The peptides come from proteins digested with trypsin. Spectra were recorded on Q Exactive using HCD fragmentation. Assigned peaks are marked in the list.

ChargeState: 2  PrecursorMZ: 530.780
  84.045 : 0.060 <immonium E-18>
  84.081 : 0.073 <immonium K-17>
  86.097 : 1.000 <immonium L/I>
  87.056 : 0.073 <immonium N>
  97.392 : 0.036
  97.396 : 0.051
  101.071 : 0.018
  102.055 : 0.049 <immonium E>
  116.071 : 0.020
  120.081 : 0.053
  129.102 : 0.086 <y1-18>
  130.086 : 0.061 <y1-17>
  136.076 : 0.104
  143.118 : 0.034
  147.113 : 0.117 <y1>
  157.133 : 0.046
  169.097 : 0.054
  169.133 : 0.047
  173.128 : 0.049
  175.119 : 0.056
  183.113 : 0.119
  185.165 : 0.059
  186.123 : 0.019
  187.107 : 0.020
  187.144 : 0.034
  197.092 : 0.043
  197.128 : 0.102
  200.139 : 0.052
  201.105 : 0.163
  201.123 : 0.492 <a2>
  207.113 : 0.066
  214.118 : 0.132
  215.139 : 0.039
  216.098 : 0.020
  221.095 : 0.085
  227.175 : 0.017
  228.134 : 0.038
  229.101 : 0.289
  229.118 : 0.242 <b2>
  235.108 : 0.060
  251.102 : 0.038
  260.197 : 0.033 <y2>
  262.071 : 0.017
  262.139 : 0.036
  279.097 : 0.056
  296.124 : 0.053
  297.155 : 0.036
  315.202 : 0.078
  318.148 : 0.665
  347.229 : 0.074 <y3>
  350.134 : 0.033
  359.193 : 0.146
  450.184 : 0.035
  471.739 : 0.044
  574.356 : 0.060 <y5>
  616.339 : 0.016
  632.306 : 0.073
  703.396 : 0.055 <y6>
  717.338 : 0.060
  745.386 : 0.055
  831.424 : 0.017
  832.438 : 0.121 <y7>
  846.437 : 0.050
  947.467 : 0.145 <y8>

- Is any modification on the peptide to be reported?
  The answer is no.

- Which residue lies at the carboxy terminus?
  K = lysine.

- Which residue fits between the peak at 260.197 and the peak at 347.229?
  The interval measures 87.032 and matches serine (S), residue mass 87.032.

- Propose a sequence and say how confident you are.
  LDEENISLK (0.99)

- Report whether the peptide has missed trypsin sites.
  The peptide contains none.

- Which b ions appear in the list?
  b2.